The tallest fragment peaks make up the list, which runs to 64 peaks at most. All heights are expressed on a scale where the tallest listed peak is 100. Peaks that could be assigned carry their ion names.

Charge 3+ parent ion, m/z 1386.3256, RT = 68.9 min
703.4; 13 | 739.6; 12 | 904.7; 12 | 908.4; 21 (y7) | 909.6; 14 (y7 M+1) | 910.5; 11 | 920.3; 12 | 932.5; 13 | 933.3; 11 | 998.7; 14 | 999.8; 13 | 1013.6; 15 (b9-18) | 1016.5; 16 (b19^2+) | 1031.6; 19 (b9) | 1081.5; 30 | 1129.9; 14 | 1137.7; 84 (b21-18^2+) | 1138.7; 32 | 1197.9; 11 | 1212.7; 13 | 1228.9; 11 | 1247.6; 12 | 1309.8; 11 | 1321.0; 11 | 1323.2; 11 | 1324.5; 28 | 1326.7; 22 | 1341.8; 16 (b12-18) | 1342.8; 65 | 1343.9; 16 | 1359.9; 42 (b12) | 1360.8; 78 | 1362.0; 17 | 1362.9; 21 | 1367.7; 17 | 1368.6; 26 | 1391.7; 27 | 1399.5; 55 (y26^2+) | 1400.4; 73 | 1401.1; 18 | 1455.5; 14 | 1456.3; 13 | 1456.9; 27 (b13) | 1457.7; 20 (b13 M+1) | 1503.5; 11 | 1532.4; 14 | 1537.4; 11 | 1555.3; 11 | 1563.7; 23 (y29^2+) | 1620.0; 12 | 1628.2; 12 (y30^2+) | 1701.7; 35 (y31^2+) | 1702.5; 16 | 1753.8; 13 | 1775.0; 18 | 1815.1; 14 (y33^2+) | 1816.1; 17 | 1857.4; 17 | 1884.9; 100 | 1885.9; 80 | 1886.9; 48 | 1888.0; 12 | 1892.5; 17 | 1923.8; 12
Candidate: TLVNTNIFQSQIPGGM(ox)LSNMESQLEAQ(deam)GAGDRMDEVMK (tentative); alternatively TLVNTNIFQSQ(deam)IPGGMLSNM(ox)ESQLEAQGAGDRMDEVMK (doubtful); alternatively TLVNTNIFQSQIPGGMLSNM(ox)ESQLEAQ(deam)GAGDRMDEVMK (doubtful)
The peaks do not settle the modification site.
Neutral mass: 4155.955 Da

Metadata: The origin of the sample is Cutibacterium granulosum DSM 20700. Digestion was done with trypsin. Data were collected with CID fragmentation on Orbitrap Fusion Lumos. Fragments were measured at unit resolution, so match them within 0.5 m/z.